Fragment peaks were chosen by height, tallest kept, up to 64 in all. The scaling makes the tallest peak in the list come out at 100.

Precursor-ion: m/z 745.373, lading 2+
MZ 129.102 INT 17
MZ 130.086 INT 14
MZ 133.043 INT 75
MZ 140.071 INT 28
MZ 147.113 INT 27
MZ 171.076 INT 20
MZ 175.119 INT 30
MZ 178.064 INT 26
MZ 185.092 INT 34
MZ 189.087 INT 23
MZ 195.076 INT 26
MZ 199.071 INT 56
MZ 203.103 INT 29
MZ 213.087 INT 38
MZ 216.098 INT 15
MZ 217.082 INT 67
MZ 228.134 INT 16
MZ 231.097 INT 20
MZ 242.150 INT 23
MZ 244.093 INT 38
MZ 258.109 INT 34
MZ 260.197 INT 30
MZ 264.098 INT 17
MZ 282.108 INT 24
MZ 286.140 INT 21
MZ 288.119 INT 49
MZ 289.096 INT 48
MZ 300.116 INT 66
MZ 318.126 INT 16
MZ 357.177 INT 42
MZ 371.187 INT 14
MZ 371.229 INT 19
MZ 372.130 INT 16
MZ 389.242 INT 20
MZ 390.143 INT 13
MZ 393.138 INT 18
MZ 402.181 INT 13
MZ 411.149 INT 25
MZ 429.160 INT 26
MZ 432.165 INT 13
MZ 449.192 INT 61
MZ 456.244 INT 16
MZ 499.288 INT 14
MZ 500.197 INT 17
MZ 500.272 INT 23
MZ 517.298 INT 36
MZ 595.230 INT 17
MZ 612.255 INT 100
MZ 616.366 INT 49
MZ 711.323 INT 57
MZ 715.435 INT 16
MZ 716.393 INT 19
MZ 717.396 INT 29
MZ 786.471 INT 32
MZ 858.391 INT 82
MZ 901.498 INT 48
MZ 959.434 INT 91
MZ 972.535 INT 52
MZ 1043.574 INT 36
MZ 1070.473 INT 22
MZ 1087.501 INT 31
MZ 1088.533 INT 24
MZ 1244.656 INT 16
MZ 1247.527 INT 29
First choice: ETSEAADAVVQEIK 99%
Calculated monoisotopic mass: 1488.7308 Da; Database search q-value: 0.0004; Order not shown by the fragments: E1-T2
Annotated peaks: 129.102 y1-H2O, 130.086 y1-NH3, 147.113 y1, 203.103 a2, 213.087 b2-H2O, 231.097 b2, 258.109 AAD internal, 260.197 y2, 286.140 DAV internal, 288.119 SEA internal, 300.116 b3-H2O, 318.126 b3, 357.177 VQE internal, 371.229 y3-H2O, 389.242 y3, 429.160 b4-H2O, 456.244 VVQE internal, 499.288 y4-H2O, 500.197 b5-H2O, 500.272 y4-NH3, 517.298 y4, 616.366 y5, 715.435 y6, 786.471 y7, 901.498 y8, 972.535 y9, 1043.574 y10

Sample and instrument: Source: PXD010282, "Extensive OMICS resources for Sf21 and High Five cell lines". Organisms in this study: Spodoptera frugiperda and Trichoplusia ni. The protein sample was treated with trypsin for digestion. Fragment peaks have been charge-reduced to 1+ wherever their charge could be determined.